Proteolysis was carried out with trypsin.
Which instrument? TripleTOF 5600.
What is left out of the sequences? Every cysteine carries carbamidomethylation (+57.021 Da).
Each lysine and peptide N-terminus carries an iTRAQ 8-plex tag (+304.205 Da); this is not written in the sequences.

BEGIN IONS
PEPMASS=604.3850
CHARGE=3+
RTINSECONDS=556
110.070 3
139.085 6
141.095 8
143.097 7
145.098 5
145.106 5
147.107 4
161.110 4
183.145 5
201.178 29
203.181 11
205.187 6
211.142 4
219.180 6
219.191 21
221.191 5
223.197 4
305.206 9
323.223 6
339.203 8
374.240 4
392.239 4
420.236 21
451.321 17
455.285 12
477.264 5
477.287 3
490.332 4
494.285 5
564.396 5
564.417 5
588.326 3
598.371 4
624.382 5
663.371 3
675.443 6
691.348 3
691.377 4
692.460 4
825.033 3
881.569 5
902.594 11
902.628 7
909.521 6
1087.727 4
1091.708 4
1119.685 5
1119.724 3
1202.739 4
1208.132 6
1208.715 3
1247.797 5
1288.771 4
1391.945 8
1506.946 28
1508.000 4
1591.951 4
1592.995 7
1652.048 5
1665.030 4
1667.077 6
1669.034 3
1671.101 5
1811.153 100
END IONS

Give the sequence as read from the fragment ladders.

Neutral precursor mass: 1810.133 Da, from m/z 604.3850 at charge 3+.

y-ion ladder, read starting at the C-terminus, from H2O plus a proton (19.018):
y1 451.321: +432.303 = K(+304.21)
y2 564.396: +113.075 = L/I
y3 692.460: +128.064 = Q
y5 902.594: +210.134 = a gap that fits L/I + P (order open)
The gap from the last y ion to the whole peptide (MH+) is 908.55, which corresponds to an unresolved gap

From a start of one proton (1.007), the b ions read from the N-terminal end:
b1 420.236: +419.229 = D with the terminal +304.21
b2 477.264: +57.028 = G
b 1119.685: +642.421 = an unresolved gap
Final b -> MH+ less water: 673.44 = an unresolved gap

The complement of y 902.594 lies 432.29 from b 477.264: K(+304.21)

That gives DGK[210.134]QLK; these steps do not settle the rest. L = Leu or Ile.

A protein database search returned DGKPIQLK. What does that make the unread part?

PI accounts for the 210.134 gap (calc. 210.137).
Peptide mass: 1810.144 Da (calculated).

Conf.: 0.99
Fragment ions: 451.321 (y1) | 564.396 (y2) | 692.460 (y3) | 902.594 (y5) | 1391.945 (y7) | 420.236 (b1) | 477.264 (b2) | 455.285 (b3++) | 1119.685 (b5) | 624.382 (b6++) | 675.443 (y3-NH3) | 392.239 (a1) | 881.569 (a3) | 1091.708 (a5) | 1811.153 (parent) | 339.203 (internal PIQ)